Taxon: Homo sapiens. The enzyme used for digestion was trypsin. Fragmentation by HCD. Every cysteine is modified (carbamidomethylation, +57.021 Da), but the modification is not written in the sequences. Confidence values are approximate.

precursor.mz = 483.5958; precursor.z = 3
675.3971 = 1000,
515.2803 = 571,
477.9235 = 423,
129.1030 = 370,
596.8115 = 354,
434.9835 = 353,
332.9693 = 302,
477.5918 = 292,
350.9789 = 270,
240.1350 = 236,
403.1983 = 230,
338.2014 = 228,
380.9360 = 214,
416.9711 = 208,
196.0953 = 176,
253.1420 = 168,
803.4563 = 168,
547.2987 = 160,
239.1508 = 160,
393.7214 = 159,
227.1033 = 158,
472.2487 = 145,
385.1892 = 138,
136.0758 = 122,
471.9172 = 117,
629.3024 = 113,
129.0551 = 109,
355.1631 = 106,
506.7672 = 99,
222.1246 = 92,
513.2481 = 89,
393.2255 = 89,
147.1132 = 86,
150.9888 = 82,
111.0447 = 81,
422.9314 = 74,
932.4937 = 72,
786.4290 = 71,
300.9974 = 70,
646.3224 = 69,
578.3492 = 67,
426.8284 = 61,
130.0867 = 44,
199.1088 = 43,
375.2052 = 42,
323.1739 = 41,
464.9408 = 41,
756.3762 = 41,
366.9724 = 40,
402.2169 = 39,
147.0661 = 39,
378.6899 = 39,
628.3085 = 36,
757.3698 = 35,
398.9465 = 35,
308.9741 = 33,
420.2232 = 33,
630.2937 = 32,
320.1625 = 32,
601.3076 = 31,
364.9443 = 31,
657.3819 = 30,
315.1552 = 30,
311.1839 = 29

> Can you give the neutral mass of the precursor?
The calculation (m/z − 1.00728) × 3 returns 1447.766 Da.

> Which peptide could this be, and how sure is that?
1. QKYPEQPGRFAK (99%)

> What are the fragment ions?
m/z 129.1030: y1-H2O
m/z 130.0867: y1-NH3
m/z 136.0758: imm. Y
m/z 147.1132: y1
m/z 199.1088: PE-CO internal
m/z 227.1033: PE internal
m/z 239.1508: b2-H2O
m/z 240.1350: b2-NH3
m/z 311.1839: PGR internal
m/z 315.1552: b5-NH3²⁺
m/z 338.2014: y6²⁺
m/z 355.1631: PEQ internal
m/z 378.6899: b6-H2O²⁺
m/z 393.7214: y7-NH3²⁺
m/z 402.2169: b3-H2O
m/z 403.1983: b3-NH3
m/z 420.2232: b3
m/z 477.5918: parent-H2O³⁺
m/z 477.9235: parent-NH3³⁺
m/z 506.7672: y9-NH3²⁺
m/z 515.2803: y9²⁺
m/z 578.3492: y5
m/z 596.8115: y10²⁺
m/z 628.3085: b5-H2O
m/z 629.3024: b5-NH3
m/z 646.3224: b5
m/z 675.3971: y6
m/z 756.3762: b6-H2O
m/z 786.4290: y7-NH3
m/z 803.4563: y7
m/z 932.4937: y8